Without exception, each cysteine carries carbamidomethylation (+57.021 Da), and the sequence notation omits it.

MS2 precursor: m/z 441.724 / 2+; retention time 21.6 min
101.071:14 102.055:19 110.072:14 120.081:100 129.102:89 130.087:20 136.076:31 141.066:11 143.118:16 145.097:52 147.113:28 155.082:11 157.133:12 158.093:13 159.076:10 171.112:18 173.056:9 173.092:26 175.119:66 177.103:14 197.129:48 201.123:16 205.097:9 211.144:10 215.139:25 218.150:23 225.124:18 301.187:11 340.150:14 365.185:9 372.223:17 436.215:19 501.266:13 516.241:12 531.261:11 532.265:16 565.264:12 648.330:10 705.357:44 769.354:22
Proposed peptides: {"IGFEAM[+15.9949]AK": "confident"}
Mods: oxidation on M6
Elemental formula: C39H63N9O12S
Share of listed intensity explained: 50%
Bonds covered: 6 of 7
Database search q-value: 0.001
Species: Phaeodactylum tricornutum
Observed mass: 881.433 Da
Fragment ions: 102.055 is immonium E, 120.081 is immonium F, 129.102 is y1-H2O, 130.087 is y1-NH3, 143.118 is a2, 147.113 is y1, 171.112 is b2, 201.123 is y2-NH3, 218.150 is y2, 301.187 is y3-CH4SO, 365.185 is y3, 372.223 is y4-CH4SO, 501.266 is y5-CH4SO, 565.264 is y5, 648.330 is y6-CH4SO, 705.357 is y7-CH4SO, 769.354 is y7

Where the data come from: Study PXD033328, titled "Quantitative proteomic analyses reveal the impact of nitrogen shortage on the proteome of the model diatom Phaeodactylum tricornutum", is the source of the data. Organism of origin: Phaeodactylum tricornutum. Conditions of this sample: strain: Pt1 CCMP2561; material: cells; time: 7 days. Proteins were subjected to digestion with trypsin. Tandem mass spectra were obtained on Q Exactive HF by means of HCD fragmentation.